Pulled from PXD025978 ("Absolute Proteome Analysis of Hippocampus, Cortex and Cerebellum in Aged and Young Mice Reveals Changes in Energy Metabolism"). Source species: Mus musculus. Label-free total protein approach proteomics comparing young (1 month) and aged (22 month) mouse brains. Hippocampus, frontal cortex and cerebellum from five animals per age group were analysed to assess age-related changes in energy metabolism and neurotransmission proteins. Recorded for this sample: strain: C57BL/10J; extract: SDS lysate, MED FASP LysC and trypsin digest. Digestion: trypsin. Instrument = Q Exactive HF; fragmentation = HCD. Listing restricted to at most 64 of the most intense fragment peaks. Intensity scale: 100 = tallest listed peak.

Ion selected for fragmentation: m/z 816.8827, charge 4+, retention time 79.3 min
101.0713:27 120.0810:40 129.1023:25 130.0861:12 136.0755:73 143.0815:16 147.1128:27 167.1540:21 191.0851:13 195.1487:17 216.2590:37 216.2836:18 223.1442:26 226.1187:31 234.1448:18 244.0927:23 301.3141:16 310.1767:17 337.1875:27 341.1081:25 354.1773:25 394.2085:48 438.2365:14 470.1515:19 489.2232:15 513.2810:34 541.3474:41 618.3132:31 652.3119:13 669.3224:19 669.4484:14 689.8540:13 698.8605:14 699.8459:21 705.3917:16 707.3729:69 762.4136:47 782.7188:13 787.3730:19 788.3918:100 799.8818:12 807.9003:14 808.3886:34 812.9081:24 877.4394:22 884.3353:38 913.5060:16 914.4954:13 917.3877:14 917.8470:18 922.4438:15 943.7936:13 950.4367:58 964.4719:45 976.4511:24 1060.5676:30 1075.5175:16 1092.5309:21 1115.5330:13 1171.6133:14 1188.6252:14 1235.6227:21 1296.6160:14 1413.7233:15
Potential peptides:
  QDNESNVDPRDDVFGYPQQFEDKPPLSK (90%)
Calculated mass: 3263.5007 Da; Error: +0.3 ppm; Share of listed intensity explained: 39%; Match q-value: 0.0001; Taxon: Mus musculus; Order not shown by the fragments: Q1-D2, N3-D8, P9-Y16, P17-Q18, E21-L26
Explained peaks:
101.0713 → a1
120.0810 → imm(F)
129.1023 → y1-H2O
130.0861 → y1-NH3
136.0755 → imm(Y)
147.1128 → y1
234.1448 → y2
244.0927 → b2
341.1081 → b3-NH3
354.1773 → internal-PQQ
438.2365 → internal-DKPP
470.1515 → b4-NH3
698.8605 → y12-NH3(2+)
707.3729 → y12(2+)
788.3918 → y20(3+)
884.3353 → b8-H2O
913.5060 → y8
917.3877 → b16-H2O(2+)
1060.5676 → y9
1188.6252 → y10